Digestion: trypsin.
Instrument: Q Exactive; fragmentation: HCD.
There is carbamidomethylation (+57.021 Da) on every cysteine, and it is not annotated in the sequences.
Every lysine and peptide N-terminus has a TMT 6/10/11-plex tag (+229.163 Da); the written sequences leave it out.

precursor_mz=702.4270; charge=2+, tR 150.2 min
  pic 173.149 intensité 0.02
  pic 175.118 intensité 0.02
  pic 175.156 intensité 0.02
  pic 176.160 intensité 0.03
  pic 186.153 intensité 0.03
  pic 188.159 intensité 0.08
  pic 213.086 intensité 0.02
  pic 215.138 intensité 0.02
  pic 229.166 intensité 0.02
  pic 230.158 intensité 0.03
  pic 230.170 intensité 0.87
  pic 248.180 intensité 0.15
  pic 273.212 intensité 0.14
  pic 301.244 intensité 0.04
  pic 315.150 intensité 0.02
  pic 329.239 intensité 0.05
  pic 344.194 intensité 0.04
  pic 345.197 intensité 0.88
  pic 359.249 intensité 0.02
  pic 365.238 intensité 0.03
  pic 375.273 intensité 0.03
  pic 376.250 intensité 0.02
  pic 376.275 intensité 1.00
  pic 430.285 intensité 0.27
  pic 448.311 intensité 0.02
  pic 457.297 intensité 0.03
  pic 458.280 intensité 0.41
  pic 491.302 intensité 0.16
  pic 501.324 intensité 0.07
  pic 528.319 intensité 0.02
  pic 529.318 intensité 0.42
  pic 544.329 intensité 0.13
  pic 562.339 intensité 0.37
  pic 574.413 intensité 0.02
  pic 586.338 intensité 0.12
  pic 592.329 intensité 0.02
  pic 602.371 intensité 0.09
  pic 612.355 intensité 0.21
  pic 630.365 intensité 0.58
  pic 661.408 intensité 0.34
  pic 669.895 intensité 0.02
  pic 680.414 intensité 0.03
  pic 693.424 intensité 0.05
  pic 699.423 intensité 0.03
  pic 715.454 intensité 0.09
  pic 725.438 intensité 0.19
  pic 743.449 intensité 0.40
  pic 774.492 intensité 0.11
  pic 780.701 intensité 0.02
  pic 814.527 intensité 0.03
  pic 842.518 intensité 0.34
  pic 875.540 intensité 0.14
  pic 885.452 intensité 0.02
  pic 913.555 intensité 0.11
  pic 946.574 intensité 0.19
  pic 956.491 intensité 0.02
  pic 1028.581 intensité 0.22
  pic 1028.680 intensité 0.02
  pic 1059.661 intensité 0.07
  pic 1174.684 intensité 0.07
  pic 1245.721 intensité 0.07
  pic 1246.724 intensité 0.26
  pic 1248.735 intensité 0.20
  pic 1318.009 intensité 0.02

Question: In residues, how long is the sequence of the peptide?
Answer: The peptide is 9 residues long.

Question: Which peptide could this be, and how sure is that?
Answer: DIATIVADK, 99%

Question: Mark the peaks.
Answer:
215.138  internal TI
230.170  cleaved tag
345.197  b1
359.249  y1-NH3
376.275  y1
430.285  a2
458.280  b2
491.302  y2
501.324  a3
529.318  b3
544.329  y3-H2O
562.339  y3
602.371  a4
612.355  b4-H2O
630.365  b4
661.408  y4
693.424  precursor-H2O 2+
715.454  a5
725.438  b5-H2O
743.449  b5
774.492  y5
814.527  a6
842.518  b6
875.540  y6
913.555  b7
946.574  y7
1028.581  b8
1059.661  y8

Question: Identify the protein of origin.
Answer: Ribosome maturation protein SBDS (SBDS, Q9Y3A5), residues 110 to 118.

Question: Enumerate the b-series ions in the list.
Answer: b1, b2, b3, b4, b5, b6, b7 and b8.

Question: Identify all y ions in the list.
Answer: y1, y2, y3, y4, y5, y6, y7 and y8.